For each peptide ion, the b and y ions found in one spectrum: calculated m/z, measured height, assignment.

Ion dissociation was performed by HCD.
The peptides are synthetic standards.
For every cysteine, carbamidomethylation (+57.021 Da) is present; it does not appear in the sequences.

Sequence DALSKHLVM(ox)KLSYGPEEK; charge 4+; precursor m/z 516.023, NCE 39
* 147.113 -> 93.5 "y1"
* 187.071 -> 65.0 "b2"
* 251.629 -> 16.1 "y4²⁺"
* 258.145 -> 72.3 "b5²⁺"
* 276.155 -> 44.2 "y2"
* 300.155 -> 9.8 "b3"
* 387.187 -> 20.2 "b4"
* 502.251 -> 51.8 "y4"
* 515.282 -> 15.3 "b5"
* 559.272 -> 100.0 "y5"
* 722.336 -> 50.2 "y6"
* 765.425 -> 14.3 "b7"
* 773.900 -> 16.2 "y13²⁺"
* 809.368 -> 90.2 "y7"
* 922.452 -> 32.4 "y8"
* 1050.547 -> 10.8 "y9"

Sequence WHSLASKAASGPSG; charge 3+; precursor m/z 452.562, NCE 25
* 163.071 -> 5.2 "y2"
* 260.124 -> 9.0 "y3"
* 317.146 -> 1.1 "y4"
* 324.146 -> 22.4 "b2"
* 404.178 -> 1.1 "y5"
* 411.178 -> 3.1 "b3"
* 476.754 -> 4.0 "b9²⁺"
* 520.270 -> 2.2 "b10²⁺"
* 524.262 -> 4.6 "b4"
* 548.780 -> 100.0 "b11²⁺"
* 595.299 -> 11.1 "b5"
* 597.307 -> 3.1 "b12²⁺"
* 640.823 -> 6.7 "b13²⁺"
* 682.331 -> 7.5 "b6"
* 761.379 -> 0.7 "y9"
* 810.426 -> 0.9 "b7"

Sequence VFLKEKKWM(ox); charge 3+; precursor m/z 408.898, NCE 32
* 166.053 -> 41.0 "y1"
* 247.144 -> 8.2 "b2"
* 352.133 -> 19.9 "y2"
* 433.234 -> 85.5 "y6²⁺"
* 480.228 -> 27.6 "y3"
* 489.776 -> 81.7 "y7²⁺"
* 563.310 -> 100.0 "y8²⁺"
* 608.323 -> 34.3 "y4"
* 737.365 -> 75.6 "y5"
* 865.460 -> 59.3 "y6"
* 978.544 -> 6.9 "y7"

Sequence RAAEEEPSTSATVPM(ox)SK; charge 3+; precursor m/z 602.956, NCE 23
* 147.113 -> 2.0 "y1"
* 234.145 -> 1.2 "y2"
* 339.678 -> 2.2 "y6²⁺"
* 343.659 -> 6.7 "b6²⁺"
* 375.197 -> 1.4 "y7²⁺"
* 392.185 -> 9.5 "b7²⁺"
* 418.713 -> 4.9 "y8²⁺"
* 428.225 -> 5.6 "b4"
* 435.701 -> 9.0 "b8²⁺"
* 469.237 -> 10.3 "y9²⁺"
* 478.233 -> 100.0 "y4"
* 486.225 -> 5.8 "b9²⁺"
* 529.741 -> 7.3 "b10²⁺"
* 557.268 -> 16.1 "b5"
* 561.279 -> 42.2 "y11²⁺"
* 565.260 -> 8.1 "b11²⁺"
* 577.301 -> 26.1 "y5"
* 615.784 -> 20.6 "b12²⁺"
* 665.318 -> 2.2 "b13²⁺"
* 678.349 -> 85.4 "y6"
* 686.310 -> 99.3 "b6"
* 749.386 -> 37.2 "y7"
* 836.418 -> 31.2 "y8"
* 870.395 -> 23.7 "b8"
* 937.466 -> 9.0 "y9"
* 971.443 -> 14.6 "b9"
* 1024.498 -> 4.1 "y10"
* 1058.475 -> 3.5 "b10"
* 1121.551 -> 3.4 "y11"
* 1129.512 -> 2.0 "b11"

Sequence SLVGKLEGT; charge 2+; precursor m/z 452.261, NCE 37
* 120.066 -> 33.9 "y1"
* 177.087 -> 8.8 "y2"
* 201.123 -> 100.0 "b2"
* 306.130 -> 3.8 "y3"
* 419.214 -> 10.0 "y4"
* 547.309 -> 16.2 "y5"
* 604.330 -> 67.6 "y6"
* 703.398 -> 49.9 "y7"

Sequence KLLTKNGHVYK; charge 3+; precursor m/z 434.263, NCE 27
* 147.113 -> 48.0 "y1"
* 302.166 -> 11.6 "y5²⁺"
* 310.176 -> 18.5 "y2"
* 409.245 -> 12.0 "y3"
* 423.235 -> 25.0 "y7²⁺"
* 473.759 -> 27.8 "y8²⁺"
* 496.306 -> 17.8 "b9²⁺"
* 530.301 -> 100.0 "y9²⁺"
* 577.838 -> 13.3 "b10²⁺"
* 586.843 -> 95.6 "y10²⁺"
* 603.325 -> 12.1 "y5"
* 717.368 -> 21.5 "y6"
* 845.463 -> 10.7 "y7"

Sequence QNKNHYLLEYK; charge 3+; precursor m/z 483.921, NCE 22
* 147.113 -> 13.7 "y1"
* 243.109 -> 3.3 "b2"
* 310.176 -> 100.0 "y2"
* 311.656 -> 8.9 "b5²⁺"
* 393.188 -> 15.6 "b6²⁺"
* 414.729 -> 11.3 "y6²⁺"
* 439.219 -> 5.8 "y3"
* 449.730 -> 8.2 "b7²⁺"
* 506.272 -> 3.2 "b8²⁺"
* 540.280 -> 7.6 "y8²⁺"
* 552.303 -> 29.0 "y4"
* 570.793 -> 42.1 "b9²⁺"
* 604.327 -> 17.7 "y9²⁺"
* 622.306 -> 7.3 "b5"
* 652.325 -> 9.0 "b10²⁺"
* 661.349 -> 16.2 "y10²⁺"
* 665.387 -> 52.3 "y5"
* 828.450 -> 22.4 "y6"

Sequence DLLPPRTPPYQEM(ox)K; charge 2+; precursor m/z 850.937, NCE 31
* 147.113 -> 12.0 "y1"
* 229.118 -> 84.5 "b2"
* 294.148 -> 29.6 "y2"
* 342.202 -> 15.2 "b3"
* 423.191 -> 7.3 "y3"
* 439.255 -> 2.8 "b4"
* 631.814 -> 3.7 "y10²⁺"
* 680.340 -> 100.0 "y11²⁺"
* 692.409 -> 6.7 "b6"
* 736.882 -> 8.3 "y12²⁺"
* 793.424 -> 32.4 "y13²⁺"
* 908.418 -> 9.3 "y7"
* 1150.625 -> 17.4 "b10"
* 1262.620 -> 8.8 "y10"
* 1278.684 -> 21.3 "b11"
* 1359.673 -> 34.4 "y11"
* 1407.727 -> 20.9 "b12"
* 1554.762 -> 2.2 "b13"

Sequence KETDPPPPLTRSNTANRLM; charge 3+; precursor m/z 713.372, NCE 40
* 150.058 -> 5.0 "y1"
* 258.145 -> 13.8 "b2"
* 263.142 -> 3.4 "y2"
* 359.193 -> 11.1 "b3"
* 474.219 -> 21.4 "b4"
* 533.286 -> 2.3 "y4"
* 582.301 -> 5.8 "y10²⁺"
* 604.324 -> 5.9 "y5"
* 687.370 -> 24.8 "y12²⁺"
* 705.371 -> 17.7 "y6"
* 735.896 -> 36.7 "y13²⁺"
* 784.422 -> 58.3 "y14²⁺"
* 803.415 -> 3.0 "b15²⁺"
* 819.414 -> 3.5 "y7"
* 832.949 -> 100.0 "y15²⁺"
* 906.446 -> 9.5 "y8"